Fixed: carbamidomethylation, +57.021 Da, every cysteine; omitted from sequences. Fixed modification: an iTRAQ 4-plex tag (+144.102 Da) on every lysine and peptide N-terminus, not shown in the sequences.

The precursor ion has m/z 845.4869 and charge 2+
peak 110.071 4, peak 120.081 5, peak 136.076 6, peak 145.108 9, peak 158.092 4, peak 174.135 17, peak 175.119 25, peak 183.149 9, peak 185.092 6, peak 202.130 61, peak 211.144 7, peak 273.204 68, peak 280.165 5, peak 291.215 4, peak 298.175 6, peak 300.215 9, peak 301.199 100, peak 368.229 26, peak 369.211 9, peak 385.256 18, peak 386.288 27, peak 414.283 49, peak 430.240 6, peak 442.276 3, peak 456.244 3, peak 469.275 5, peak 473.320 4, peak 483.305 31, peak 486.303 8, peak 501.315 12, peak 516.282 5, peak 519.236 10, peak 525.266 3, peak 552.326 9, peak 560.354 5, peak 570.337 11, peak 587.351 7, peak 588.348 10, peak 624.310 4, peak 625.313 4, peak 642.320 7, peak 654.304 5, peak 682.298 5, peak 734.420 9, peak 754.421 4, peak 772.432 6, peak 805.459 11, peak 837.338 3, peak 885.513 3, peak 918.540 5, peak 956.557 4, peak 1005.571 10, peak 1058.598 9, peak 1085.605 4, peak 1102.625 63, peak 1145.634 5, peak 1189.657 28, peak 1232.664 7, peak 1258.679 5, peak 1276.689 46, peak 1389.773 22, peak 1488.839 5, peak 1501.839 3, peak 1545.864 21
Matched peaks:
* 175.12 = y1
* 385.26 = y3
* 486.30 = y4
* 587.35 = y5
* 734.42 = y6
* 805.46 = y7
* 918.54 = y8
* 1005.57 = y9
* 1102.63 = y10
* 1189.66 = y11
* 1276.69 = y12
* 1389.77 = y13
* 1488.84 = y14
* 202.13 = b1
* 301.20 = b2
* 414.28 = b3
* 501.32 = b4
* 588.35 = b5
* 772.43 = b7
* 885.51 = b8
* 956.56 = b9
* 158.09 = y1-NH3
* 368.23 = y3-NH3
* 469.28 = y4-NH3
* 1258.68 = y12-H2O
* 483.31 = b4-H2O
* 570.34 = b5-H2O
* 754.42 = b7-H2O
* 1085.61 = b10-H2O
* 174.14 = a1
* 273.20 = a2
* 386.29 = a3
* 473.32 = a4
* 560.35 = a5
* 183.15 = int. PI-CO
* 185.09 = int. SP
* 211.14 = int. PI
* 280.17 = int. PSL-H2O
* 298.18 = int. PSL
* 369.21 = int. PSLA
* 516.28 = int. PSLAF
* 120.08 = Imm-F
* 145.11 = whole tag
Proposed sequence: GVLSSPSLAFTTPIR (0.99)
PTMs: only the fixed ones
Molecular formula: C74[13C]3H128N19[15N]O22
Mass error: +0.6 ppm
Intensity explained: 86%
Backbone bonds with an ion: 13 of 14
Stretches of unproven order: P13-I14

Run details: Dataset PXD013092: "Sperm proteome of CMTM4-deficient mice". The sample comes from Mus musculus. Cmtm4 knockout mice made by CRISPR-Cas9 show male infertility. Sperm proteins from pooled knockout and wild-type mice were compared by iTRAQ-labelled quantitative proteomics. Proteolytic enzyme: trypsin. The mass spectrometer was Q Exactive.